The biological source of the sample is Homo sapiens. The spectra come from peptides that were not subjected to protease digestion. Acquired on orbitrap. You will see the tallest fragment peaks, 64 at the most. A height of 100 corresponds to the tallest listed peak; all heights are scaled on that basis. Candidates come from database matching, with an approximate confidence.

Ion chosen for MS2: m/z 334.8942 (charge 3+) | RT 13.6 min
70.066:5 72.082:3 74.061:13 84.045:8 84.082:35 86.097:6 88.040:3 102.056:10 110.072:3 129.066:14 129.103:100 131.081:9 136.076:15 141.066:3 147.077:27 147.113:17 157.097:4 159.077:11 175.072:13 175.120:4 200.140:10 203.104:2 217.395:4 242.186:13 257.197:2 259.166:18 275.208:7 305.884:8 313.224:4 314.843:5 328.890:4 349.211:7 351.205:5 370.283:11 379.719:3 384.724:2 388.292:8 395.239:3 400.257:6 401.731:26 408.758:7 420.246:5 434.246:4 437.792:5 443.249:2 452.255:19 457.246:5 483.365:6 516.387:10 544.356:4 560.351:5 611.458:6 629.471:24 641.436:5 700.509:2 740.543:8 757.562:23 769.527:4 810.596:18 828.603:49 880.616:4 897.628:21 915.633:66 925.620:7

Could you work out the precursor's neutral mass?
The neutral mass is 1001.661 Da, from (m/z − 1.00728) × 3.

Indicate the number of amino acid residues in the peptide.
Residue count: 9.

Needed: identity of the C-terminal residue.
K = lysine.

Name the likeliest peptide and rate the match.
#1 SASKLKKLK - 0.98

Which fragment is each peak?
y1 147.11 | y1++ 74.06 | y3 388.29 | y4 516.39 | y5 629.47 | y6 757.56 | y8 915.63 | y8+++ 305.88 | b2 159.08 | y1-H2O 129.10 | y2-H2O 242.19 | y3-H2O 370.28 | y6-NH3 740.54 | y8-H2O 897.63 | b2-H2O 141.07 | a2 131.08 | precursor-H2O+++ 328.89 | int. ASKL 400.26 | int. LKKL 483.37 | imm K-NH3 84.08 | imm L/I 86.10